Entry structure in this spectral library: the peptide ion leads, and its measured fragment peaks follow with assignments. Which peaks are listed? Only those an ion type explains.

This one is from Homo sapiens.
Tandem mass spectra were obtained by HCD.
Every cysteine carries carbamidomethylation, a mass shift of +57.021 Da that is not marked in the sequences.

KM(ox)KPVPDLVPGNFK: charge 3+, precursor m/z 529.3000
104.05 = 41 imm M | 120.08 = 53 imm F | 129.10 = 190 y1-H2O
130.09 = 29 y1-NH3 | 147.11 = 42 y1 | 155.08 = 34 PG internal
169.13 = 109 PV-CO internal | 197.13 = 74 PV internal | 213.09 = 66 PD internal
269.12 = 161 PGN internal | 281.65 = 312 y5++ | 294.18 = 49 y2
326.17 = 109 PDL internal | 391.20 = 14 y3-NH3 | 408.22 = 44 y3
409.21 = 68 PVPD internal | 416.19 = 77 PGNF internal | 425.24 = 55 VPDL internal
465.25 = 110 y4 | 493.77 = 29 y9++ | 522.29 = 62 PVPDL internal
545.27 = 28 y5-NH3 | 562.30 = 999 y5 | 579.31 = 25 PDLVPG internal
621.36 = 19 PVPDLV internal | 661.37 = 51 y6 | 986.53 = 37 y9
Posterior probability: 99%

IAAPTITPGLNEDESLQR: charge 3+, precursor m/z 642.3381
155.08 = 677 PG internal | 157.13 = 396 a2 | 171.11 = 370 GL internal
173.13 = 240 SL-CO internal | 175.12 = 642 y1 | 181.10 = 449 PT-H2O internal
185.13 = 846 b2 | 187.14 = 248 TI-CO internal | 197.13 = 302 TI-H2O internal
199.11 = 626 PT internal | 201.12 = 463 SL internal | 215.14 = 258 TI internal
217.08 = 115 ES internal | 242.15 = 278 LQ internal | 244.09 = 135 NE internal
256.13 = 125 TPG internal | 256.17 = 131 b3 | 268.16 = 242 PGL internal
286.15 = 151 y2-NH3 | 294.18 = 300 PTI-H2O internal | 303.18 = 297 y2
312.19 = 401 PTI internal | 382.21 = 160 PGLN internal | 413.24 = 289 PTIT internal
416.26 = 306 y3 | 436.26 = 116 b5-H2O | 503.29 = 626 y4
614.33 = 127 y5-H2O | 620.80 = 158 y11-NH3++ | 626.28 = 116 PGLNED internal
629.31 = 448 y11++ | 632.34 = 974 y5 | 650.38 = 103 b7-H2O
679.83 = 135 y12++ | 747.36 = 999 y6 | 876.40 = 706 y7
990.45 = 967 y8 | 1103.53 = 157 y9 | 1160.54 = 469 y10
1257.60 = 672 y11
Posterior probability: 99%